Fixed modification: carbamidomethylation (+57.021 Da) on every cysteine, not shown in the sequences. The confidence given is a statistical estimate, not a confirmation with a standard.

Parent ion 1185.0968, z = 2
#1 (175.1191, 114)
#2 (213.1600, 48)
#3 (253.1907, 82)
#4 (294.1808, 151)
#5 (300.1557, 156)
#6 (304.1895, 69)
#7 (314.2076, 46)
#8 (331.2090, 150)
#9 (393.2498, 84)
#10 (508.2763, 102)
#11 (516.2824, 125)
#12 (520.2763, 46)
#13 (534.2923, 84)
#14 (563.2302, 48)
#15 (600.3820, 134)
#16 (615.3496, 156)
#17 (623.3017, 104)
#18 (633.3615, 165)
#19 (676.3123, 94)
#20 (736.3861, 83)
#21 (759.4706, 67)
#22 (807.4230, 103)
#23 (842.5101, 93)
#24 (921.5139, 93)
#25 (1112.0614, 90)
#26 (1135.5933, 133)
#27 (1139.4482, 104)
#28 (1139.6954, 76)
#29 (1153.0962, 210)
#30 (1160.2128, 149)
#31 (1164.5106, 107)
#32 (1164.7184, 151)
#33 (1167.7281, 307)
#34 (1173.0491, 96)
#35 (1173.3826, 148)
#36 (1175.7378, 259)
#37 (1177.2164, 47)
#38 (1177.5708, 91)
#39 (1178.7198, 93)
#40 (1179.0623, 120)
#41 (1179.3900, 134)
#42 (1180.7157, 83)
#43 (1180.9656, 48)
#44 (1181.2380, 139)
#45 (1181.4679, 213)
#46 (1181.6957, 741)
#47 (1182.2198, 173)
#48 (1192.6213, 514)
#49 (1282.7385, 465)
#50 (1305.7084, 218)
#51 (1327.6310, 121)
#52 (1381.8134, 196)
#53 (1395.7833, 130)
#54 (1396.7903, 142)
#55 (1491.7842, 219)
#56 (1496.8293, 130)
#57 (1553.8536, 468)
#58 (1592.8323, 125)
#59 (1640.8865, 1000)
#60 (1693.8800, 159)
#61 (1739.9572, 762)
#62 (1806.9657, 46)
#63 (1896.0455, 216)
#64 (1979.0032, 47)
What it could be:
* FPM[+15.9949]GNLTTWIGGTGLALDDVFK (high)
PTMs: oxidation on M3
Chemical formula: C109H165N25O32S
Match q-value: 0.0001
Protein: Slr1908 protein (slr1908, P73103)
Protein's organism: Synechocystis sp.
Interpreted peaks:
| m/z | ion |
|---|---|
| 294.1808 | y2 |
| 300.1557 | internal-ALD |
| 393.2498 | y3 |
| 508.2763 | y4 |
| 563.2302 | b5 |
| 623.3017 | y5 |
| 676.3123 | b6 |
| 736.3861 | y6 |
| 807.4230 | y7 |
| 1135.5933 | y11 |
| 1153.0962 | precursor-CH4SO++ |
| 1177.5708 | b10 |
| 1192.6213 | y12 |
| 1305.7084 | y13 |
| 1491.7842 | y14 |
| 1592.8323 | y15 |
| 1693.8800 | y16 |
| 1806.9657 | y17 |

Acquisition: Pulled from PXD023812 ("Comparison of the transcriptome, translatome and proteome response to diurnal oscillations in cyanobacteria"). Species: Synechocystis sp. PCC 6803 substr. GT-I. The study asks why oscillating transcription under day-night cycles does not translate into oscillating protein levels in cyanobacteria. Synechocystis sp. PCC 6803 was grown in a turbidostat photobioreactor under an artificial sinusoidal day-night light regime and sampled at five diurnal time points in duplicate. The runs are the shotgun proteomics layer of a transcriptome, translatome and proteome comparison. Recorded for this sample: strain: PCC 6803 substrain GT-I; material: cells; medium: BG-11; setting: turbidostat photobioreactor, artificial day-night light regime, 7% CO2. For digestion, trypsin was used. The instrument in this experiment was Q Exactive HF; ions were fragmented by HCD.